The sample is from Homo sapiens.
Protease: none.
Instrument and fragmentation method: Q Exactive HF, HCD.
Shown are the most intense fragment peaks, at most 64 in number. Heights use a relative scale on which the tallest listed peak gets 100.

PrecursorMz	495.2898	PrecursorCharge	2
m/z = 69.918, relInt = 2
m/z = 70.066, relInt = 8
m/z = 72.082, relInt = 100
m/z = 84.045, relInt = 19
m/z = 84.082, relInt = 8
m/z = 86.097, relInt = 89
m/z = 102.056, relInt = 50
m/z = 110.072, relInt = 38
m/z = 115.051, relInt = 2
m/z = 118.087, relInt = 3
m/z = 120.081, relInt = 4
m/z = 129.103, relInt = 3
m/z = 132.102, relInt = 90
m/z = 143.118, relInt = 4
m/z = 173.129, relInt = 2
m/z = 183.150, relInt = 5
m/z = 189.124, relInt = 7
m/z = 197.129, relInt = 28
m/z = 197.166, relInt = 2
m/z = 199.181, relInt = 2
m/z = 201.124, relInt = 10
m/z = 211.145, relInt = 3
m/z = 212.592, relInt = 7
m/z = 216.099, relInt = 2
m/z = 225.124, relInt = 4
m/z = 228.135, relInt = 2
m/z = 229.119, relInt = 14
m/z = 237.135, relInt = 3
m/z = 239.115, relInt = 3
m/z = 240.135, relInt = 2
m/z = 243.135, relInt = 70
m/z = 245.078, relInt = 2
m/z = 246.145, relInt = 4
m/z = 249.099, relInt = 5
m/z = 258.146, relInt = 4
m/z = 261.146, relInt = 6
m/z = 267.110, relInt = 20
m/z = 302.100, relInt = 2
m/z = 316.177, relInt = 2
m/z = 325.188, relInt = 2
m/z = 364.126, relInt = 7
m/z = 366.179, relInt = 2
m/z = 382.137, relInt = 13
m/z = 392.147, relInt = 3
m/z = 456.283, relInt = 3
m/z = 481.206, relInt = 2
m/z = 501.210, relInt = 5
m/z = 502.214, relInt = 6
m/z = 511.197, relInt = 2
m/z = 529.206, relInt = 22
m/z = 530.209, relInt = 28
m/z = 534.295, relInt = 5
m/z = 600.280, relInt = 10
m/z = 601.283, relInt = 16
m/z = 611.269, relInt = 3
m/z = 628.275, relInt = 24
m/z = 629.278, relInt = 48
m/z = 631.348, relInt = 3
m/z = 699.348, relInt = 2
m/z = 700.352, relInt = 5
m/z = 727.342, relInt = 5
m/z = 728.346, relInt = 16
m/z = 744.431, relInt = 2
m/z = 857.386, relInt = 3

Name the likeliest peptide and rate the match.
KEYLPIGGL - 0.85; else IEKYPLNL - 0.15
More than one sequence is compatible with the scan.

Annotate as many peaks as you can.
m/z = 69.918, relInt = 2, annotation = unknown
m/z = 70.066, relInt = 8, annotation = Imm-P
m/z = 72.082, relInt = 100, annotation = unknown
m/z = 84.045, relInt = 19, annotation = Imm-E-H2O
m/z = 84.082, relInt = 8, annotation = Imm-K-NH3
m/z = 86.097, relInt = 89, annotation = Imm-L/I
m/z = 102.056, relInt = 50, annotation = Imm-E
m/z = 110.072, relInt = 38, annotation = unknown
m/z = 115.051, relInt = 2, annotation = unknown
m/z = 118.087, relInt = 3, annotation = unknown
m/z = 120.081, relInt = 4, annotation = unknown
m/z = 129.103, relInt = 3, annotation = unknown
m/z = 132.102, relInt = 90, annotation = y1
m/z = 143.118, relInt = 4, annotation = unknown
m/z = 173.129, relInt = 2, annotation = unknown
m/z = 183.150, relInt = 5, annotation = unknown
m/z = 189.124, relInt = 7, annotation = y2
m/z = 197.129, relInt = 28, annotation = unknown
m/z = 197.166, relInt = 2, annotation = unknown
m/z = 199.181, relInt = 2, annotation = unknown
m/z = 201.124, relInt = 10, annotation = unknown
m/z = 211.145, relInt = 3, annotation = unknown
m/z = 212.592, relInt = 7, annotation = unknown
m/z = 216.099, relInt = 2, annotation = unknown
m/z = 225.124, relInt = 4, annotation = unknown
m/z = 228.135, relInt = 2, annotation = y3-H2O
m/z = 229.119, relInt = 14, annotation = unknown
m/z = 237.135, relInt = 3, annotation = unknown
m/z = 239.115, relInt = 3, annotation = unknown
m/z = 240.135, relInt = 2, annotation = b2-H2O
m/z = 243.135, relInt = 70, annotation = unknown
m/z = 245.078, relInt = 2, annotation = unknown
m/z = 246.145, relInt = 4, annotation = y3
m/z = 249.099, relInt = 5, annotation = unknown
m/z = 258.146, relInt = 4, annotation = b2
m/z = 261.146, relInt = 6, annotation = unknown
m/z = 267.110, relInt = 20, annotation = unknown
m/z = 302.100, relInt = 2, annotation = unknown
m/z = 316.177, relInt = 2, annotation = b5^2
m/z = 325.188, relInt = 2, annotation = int(PIGG)
m/z = 364.126, relInt = 7, annotation = unknown
m/z = 366.179, relInt = 2, annotation = unknown
m/z = 382.137, relInt = 13, annotation = unknown
m/z = 392.147, relInt = 3, annotation = unknown
m/z = 456.283, relInt = 3, annotation = y5
m/z = 481.206, relInt = 2, annotation = unknown
m/z = 501.210, relInt = 5, annotation = unknown
m/z = 502.214, relInt = 6, annotation = unknown
m/z = 511.197, relInt = 2, annotation = unknown
m/z = 529.206, relInt = 22, annotation = unknown
m/z = 530.209, relInt = 28, annotation = unknown
m/z = 534.295, relInt = 5, annotation = b4
m/z = 600.280, relInt = 10, annotation = unknown
m/z = 601.283, relInt = 16, annotation = unknown
m/z = 611.269, relInt = 3, annotation = unknown
m/z = 628.275, relInt = 24, annotation = unknown
m/z = 629.278, relInt = 48, annotation = unknown
m/z = 631.348, relInt = 3, annotation = b5
m/z = 699.348, relInt = 2, annotation = unknown
m/z = 700.352, relInt = 5, annotation = unknown
m/z = 727.342, relInt = 5, annotation = unknown
m/z = 728.346, relInt = 16, annotation = unknown
m/z = 744.431, relInt = 2, annotation = b6
m/z = 857.386, relInt = 3, annotation = unknown
Probable second peptide in the scan: HEDFVVEL (2+), giving y2 261.146, b2 267.110, b3 382.137, b4 529.206, b5 628.275, b6 727.342